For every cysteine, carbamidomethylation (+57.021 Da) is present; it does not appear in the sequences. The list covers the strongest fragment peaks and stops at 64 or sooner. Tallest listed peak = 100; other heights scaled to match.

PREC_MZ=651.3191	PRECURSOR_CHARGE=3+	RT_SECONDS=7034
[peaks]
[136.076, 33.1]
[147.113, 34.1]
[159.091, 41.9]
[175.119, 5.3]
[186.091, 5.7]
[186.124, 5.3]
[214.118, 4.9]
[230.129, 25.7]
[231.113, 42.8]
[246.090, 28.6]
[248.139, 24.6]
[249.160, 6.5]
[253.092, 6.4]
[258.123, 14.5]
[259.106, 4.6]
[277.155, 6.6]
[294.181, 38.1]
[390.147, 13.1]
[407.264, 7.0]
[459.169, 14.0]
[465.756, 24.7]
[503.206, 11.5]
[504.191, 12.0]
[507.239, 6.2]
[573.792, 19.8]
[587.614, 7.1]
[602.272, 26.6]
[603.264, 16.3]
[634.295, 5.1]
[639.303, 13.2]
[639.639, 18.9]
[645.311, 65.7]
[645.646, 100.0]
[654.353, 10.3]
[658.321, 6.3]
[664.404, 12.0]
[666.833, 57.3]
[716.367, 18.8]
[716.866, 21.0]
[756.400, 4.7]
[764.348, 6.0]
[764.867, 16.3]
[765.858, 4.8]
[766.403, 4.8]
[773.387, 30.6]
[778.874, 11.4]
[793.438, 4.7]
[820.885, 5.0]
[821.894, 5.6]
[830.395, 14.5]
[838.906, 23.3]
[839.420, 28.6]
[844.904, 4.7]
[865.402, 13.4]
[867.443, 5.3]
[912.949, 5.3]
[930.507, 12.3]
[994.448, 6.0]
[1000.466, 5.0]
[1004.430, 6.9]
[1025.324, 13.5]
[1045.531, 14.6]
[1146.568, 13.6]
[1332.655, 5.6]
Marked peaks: 147.113 -> y1, 159.091 -> immonium W, 186.124 -> internal-NV-CO, 214.118 -> internal-NV, 246.090 -> internal-MN, 248.139 -> a2, 253.092 -> internal-DH, 258.123 -> b2-H2O, 259.106 -> b2-NH3, 277.155 -> y2-NH3, 294.181 -> y2, 390.147 -> b3-NH3, 407.264 -> y3, 465.756 -> y7^2+, 503.206 -> b4-H2O, 504.191 -> b4-NH3, 573.792 -> y9^2+, 602.272 -> b5-H2O, 603.264 -> b5-NH3, 645.311 -> prec-H2O^3+, 645.646 -> prec-NH3^3+, 658.321 -> y10-NH3^2+, 664.404 -> y5, 666.833 -> y10^2+, 716.367 -> y11^2+, 716.866 -> y11^2+ isotope, 764.867 -> y12-NH3^2+, 773.387 -> y12^2+, 793.438 -> y6, 820.885 -> b13-H2O^2+, 830.395 -> y13-NH3^2+, 838.906 -> y13^2+, 930.507 -> y7, 1004.430 -> b8-H2O, 1045.531 -> y8, 1146.568 -> y9, 1332.655 -> y10
Interpretation: QFMNVWTDHEKEIFK, probability 99%
Mods: none
Chemical formula: C90H130N22O25S
Error: +2.9 ppm
Matched intensity: 71%
From protein: Nuclear receptor corepressor 1 (NCOR1, O75376)
Taxon: Homo sapiens
Precursor neutral mass: 1950.935 Da
Residues the ladder does not order: Q1-F2, K11-E12

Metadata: Taxon: Homo sapiens. Experimental condition: strain: LoVo. Cleavage enzyme: trypsin. The experiment used HCD for fragmentation.